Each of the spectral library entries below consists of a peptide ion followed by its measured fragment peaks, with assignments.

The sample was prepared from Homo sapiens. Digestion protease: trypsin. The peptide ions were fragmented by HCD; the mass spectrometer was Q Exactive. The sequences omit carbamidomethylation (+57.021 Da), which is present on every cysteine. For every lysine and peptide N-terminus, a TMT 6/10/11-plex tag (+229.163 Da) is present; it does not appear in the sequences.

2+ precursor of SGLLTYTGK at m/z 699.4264
120.081 80, 136.076 103 <imm. Y>, 173.150 62, 175.119 109, 176.160 64, 186.153 73,
188.160 106, 230.170 1000 <intact tag>, 248.181 359, 288.203 94, 289.207 103 <a1>, 317.203 140 <b1>,
374.224 284 <b2>, 376.276 232 <y1>, 414.292 62, 416.250 52, 433.297 281 <y2>, 459.313 320 <a3>,
487.308 563 <b3>, 504.334 66, 534.346 278 <y3>, 572.396 99 <a4>, 600.393 368 <b4>, 677.411 79,
683.430 66 <b5-H2O>, 690.417 71 <p-H2O^2>, 697.408 213 <y4>, 701.440 194 <b5>, 719.424 74, 771.412 90,
798.457 324 <y5>, 836.509 56 <a6>, 864.506 106 <b6>, 911.544 147 <y6>, 965.556 87 <b7>, 1081.641 76 <y8>,
1168.676 90, 1239.713 170, 1240.715 382, 1242.722 271
Reliability: 0.99

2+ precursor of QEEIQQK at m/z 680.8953
133.043 48, 178.065 53, 181.060 72, 183.076 50, 188.160 40, 230.170 773 <intact tag>,
241.082 84, 258.108 47, 272.070 106, 289.096 232, 311.135 439, 317.183 41,
328.161 114, 330.234 101 <a1>, 358.228 162 <b1>, 376.276 517 <y1>, 380.156 44, 400.129 39,
418.139 48, 471.166 52, 487.273 203 <b2>, 504.334 145 <y2>, 536.307 176, 616.313 314 <b3>,
632.394 143 <y3>, 633.358 1000, 659.345 45, 671.887 49 <p-H2O^2>, 701.402 49 <a4>, 729.399 221 <b4>,
744.389 77, 762.401 104, 857.459 191 <b5>, 985.520 45 <b6>, 1003.545 115, 1185.643 41,
1186.632 85, 1202.654 87, 1203.660 386, 1206.672 217
Reliability: 0.99

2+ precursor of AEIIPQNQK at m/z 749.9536
175.119 40, 176.160 39, 188.160 43, 226.119 64 <internal PQ>, 230.170 582 <intact tag>, 248.181 49,
273.212 99 <a1>, 301.208 158 <b1>, 314.081 46, 340.161 39 <internal PQN>, 376.275 185 <y1>, 388.230 39,
402.255 128 <a2>, 422.248 55 <y5^2>, 430.250 876 <b2>, 468.220 52 <internal PQNQ>, 504.336 93 <y2>, 515.339 175 <a3>,
543.334 855 <b3>, 588.347 42, 618.377 175 <y3>, 628.423 103 <a4>, 656.418 539 <b4>, 685.364 76,
688.373 37, 689.370 45, 718.406 39, 729.407 54 <y4-NH3>, 741.441 41 <p-NH3^2>, 746.437 68 <y4>,
826.461 83 <y5-NH3>, 843.489 1000 <y5>, 956.570 134 <y6>, 1069.653 43 <y7>, 1122.473 48, 1269.732 46,
1340.775 91, 1341.771 99, 1343.783 46, 1344.787 58
Reliability: 0.99

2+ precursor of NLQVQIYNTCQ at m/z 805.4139
120.081 47, 133.043 91 <imm. C(cam)>, 136.076 194 <imm. Y>, 147.077 129 <y1>, 198.088 47 <internal NT-H2O>, 216.098 86 <internal NT>,
227.048 44, 228.134 59 <internal QV>, 230.170 261 <intact tag>, 248.181 185, 262.086 116 <internal TC>, 272.070 41,
273.054 74, 278.113 64 <internal YN>, 289.096 159 <y2-H2O>, 290.081 112 <y2-NH3>, 293.182 68, 307.107 273 <y2>,
342.716 75, 344.213 229 <b1>, 361.151 56 <internal YNT-H2O>, 376.276 111, 379.162 62 <internal YNT>, 429.303 107 <a2>,
457.297 255 <b2>, 474.324 72, 557.362 103 <a3>, 584.356 43, 585.356 921 <b3>, 656.428 95 <a4>,
684.425 498 <b4>, 701.450 94, 784.487 150 <a5>, 795.461 49 <b5-NH3>, 811.480 45, 812.483 1000 <b5>,
897.574 64 <a6>, 925.568 318 <b6>, 1088.632 99 <b7>, 1202.673 64 <b8>
Reliability: 0.99

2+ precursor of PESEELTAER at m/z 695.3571
158.092 153 <y1-NH3>, 175.119 699 <y1>, 186.153 51, 188.159 123, 227.102 123, 230.170 1000 <intact tag>,
248.181 184, 269.125 57, 340.161 59, 375.197 53 <y3>, 428.269 91 <a2>, 436.572 47,
456.266 280 <b2>, 476.248 54 <y4>, 499.257 48, 508.261 55, 543.298 44 <b3>, 589.331 237 <y5>,
644.345 70 <a4>, 672.341 382 <b4>, 686.352 54 <p-H2O^2>, 718.373 173 <y6>, 773.389 170 <a5>, 801.382 726 <b5>,
914.468 329 <b6>, 934.447 313 <y8>, 971.496 44, 997.502 152 <b7-H2O>, 1015.515 156 <b7>, 1063.488 151 <y9>,
1068.539 68 <b8-H2O>, 1142.536 47, 1160.540 448, 1188.559 53, 1214.560 197, 1215.565 352,
1217.566 286, 1231.576 69, 1232.579 840, 1319.574 45
Reliability: 0.99